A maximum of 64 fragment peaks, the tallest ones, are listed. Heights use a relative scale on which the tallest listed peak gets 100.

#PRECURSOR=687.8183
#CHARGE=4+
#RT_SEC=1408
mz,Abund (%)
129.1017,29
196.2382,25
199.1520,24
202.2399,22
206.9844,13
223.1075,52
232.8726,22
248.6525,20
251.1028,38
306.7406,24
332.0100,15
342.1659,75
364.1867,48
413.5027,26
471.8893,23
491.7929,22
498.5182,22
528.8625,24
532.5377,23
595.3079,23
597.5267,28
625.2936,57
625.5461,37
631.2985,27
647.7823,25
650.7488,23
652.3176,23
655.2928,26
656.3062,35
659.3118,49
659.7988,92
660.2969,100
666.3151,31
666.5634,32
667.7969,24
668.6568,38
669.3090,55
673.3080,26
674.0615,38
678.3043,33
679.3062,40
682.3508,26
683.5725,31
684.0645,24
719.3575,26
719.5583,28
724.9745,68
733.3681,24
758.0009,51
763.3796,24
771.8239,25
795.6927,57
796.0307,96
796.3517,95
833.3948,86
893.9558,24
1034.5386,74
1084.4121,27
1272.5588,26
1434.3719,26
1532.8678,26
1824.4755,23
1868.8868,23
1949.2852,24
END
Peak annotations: 129.1017 (y1-H2O), 223.1075 (a2), 251.1028 (b2), 364.1867 (b3), 595.3079 (b10-H2O^2), 625.2936 (y21^4), 625.5461 (y21^4 iso1), 683.5725 (prec-NH3^4), 724.9745 (y18^3), 758.0009 (y19^3), 795.6927 (b20^3), 796.0307 (b20^3 iso1), 833.3948 (y21^3), 1084.4121 (y9)
Best hit: SYLLVHQQTHAEEKPYGC(cam)NEC(cam)GK
Conf.: 90%
Modifications: carbamidomethylation on C18 and carbamidomethylation on C21
Formula: C117H178N34O39S2
Matched intensity: 30%
Backbone bonds with an ion: 6 of 22
Observed mass: 2747.244 Da

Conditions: Fragmentation mode: HCD. The peptides are synthetic standards.